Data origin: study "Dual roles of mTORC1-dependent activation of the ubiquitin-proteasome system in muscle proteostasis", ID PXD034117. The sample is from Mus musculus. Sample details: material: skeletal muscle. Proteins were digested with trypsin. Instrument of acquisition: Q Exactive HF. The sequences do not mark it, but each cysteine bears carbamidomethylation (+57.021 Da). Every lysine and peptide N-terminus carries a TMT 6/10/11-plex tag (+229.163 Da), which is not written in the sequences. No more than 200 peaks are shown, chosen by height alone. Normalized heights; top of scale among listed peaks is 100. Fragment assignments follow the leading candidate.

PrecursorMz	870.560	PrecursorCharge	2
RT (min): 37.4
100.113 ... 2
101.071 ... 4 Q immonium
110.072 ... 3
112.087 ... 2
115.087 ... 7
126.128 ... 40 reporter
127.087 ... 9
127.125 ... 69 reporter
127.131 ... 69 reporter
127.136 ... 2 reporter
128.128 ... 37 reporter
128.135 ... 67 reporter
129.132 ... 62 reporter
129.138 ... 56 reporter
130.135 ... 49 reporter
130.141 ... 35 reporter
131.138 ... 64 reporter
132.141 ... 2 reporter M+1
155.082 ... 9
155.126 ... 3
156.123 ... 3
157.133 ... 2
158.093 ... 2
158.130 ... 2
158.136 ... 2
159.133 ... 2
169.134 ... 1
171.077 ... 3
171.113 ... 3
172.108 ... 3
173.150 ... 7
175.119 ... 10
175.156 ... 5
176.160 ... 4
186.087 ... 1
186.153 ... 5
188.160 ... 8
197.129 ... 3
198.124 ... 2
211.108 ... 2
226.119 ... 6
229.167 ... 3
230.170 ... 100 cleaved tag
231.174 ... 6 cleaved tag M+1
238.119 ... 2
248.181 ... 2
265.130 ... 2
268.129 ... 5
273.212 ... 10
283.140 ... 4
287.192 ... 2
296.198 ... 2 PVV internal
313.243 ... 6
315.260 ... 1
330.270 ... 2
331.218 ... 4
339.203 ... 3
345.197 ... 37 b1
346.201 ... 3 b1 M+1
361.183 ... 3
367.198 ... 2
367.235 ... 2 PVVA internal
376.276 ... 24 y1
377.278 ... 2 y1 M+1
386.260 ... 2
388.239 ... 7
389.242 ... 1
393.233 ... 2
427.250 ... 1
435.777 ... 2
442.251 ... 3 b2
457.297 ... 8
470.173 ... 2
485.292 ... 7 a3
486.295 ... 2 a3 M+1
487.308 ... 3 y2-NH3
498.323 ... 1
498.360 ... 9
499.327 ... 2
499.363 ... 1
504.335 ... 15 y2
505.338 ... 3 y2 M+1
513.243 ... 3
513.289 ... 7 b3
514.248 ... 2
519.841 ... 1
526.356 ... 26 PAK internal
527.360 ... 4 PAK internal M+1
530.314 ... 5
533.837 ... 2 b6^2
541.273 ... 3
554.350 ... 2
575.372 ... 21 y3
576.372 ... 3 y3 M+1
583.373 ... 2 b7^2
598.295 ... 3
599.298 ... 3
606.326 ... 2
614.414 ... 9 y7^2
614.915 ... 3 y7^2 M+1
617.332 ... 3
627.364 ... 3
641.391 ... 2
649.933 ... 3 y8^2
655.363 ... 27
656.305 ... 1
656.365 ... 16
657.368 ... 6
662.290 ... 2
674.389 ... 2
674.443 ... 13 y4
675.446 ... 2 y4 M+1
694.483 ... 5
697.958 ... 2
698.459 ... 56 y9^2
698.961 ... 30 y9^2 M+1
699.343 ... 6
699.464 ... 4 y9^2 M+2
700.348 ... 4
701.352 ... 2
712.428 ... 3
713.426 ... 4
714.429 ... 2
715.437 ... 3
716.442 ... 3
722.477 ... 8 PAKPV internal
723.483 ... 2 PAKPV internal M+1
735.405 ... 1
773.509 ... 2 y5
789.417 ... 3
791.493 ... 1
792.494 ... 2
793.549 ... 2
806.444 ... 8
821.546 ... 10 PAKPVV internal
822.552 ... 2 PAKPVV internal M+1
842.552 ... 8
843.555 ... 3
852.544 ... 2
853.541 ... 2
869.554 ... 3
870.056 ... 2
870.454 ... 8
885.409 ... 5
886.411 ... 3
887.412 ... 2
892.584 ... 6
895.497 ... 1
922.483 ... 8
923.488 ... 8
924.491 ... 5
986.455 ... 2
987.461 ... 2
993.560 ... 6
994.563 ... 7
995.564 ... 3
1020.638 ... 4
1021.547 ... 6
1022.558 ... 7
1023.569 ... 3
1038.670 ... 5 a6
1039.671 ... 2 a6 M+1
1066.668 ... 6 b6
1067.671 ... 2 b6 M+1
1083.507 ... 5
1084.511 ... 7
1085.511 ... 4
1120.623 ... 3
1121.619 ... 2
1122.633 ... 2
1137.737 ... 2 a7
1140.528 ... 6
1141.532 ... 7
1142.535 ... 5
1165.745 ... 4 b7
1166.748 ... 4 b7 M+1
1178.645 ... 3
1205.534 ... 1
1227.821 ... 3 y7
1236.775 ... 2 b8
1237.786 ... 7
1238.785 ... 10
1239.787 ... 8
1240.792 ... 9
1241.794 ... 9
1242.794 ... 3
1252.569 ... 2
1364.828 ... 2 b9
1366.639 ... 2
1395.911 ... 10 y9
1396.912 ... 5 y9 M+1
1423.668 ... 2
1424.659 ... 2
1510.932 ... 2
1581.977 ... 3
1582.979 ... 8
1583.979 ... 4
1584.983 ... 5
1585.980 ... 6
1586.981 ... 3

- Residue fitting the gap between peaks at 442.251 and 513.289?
  gap=71.038; residue=alanine (A); residue mass=71.037

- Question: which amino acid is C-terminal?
  Lysine, i.e. K.

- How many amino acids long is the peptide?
  Peptide length = 10 residues.

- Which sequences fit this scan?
  DPAKPVVAQK (99%)

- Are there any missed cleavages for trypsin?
  No missed cleavages.

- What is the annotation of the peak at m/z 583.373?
  At m/z 583.373: b7^2, corresponding to the first 7 residues (DPAKPVV), charge 2+.

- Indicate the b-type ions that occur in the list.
  b1, b2, b3, b6, b7, b8 and b9.

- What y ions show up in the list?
  y1, y2, y3, y4, y5, y7, y8 and y9.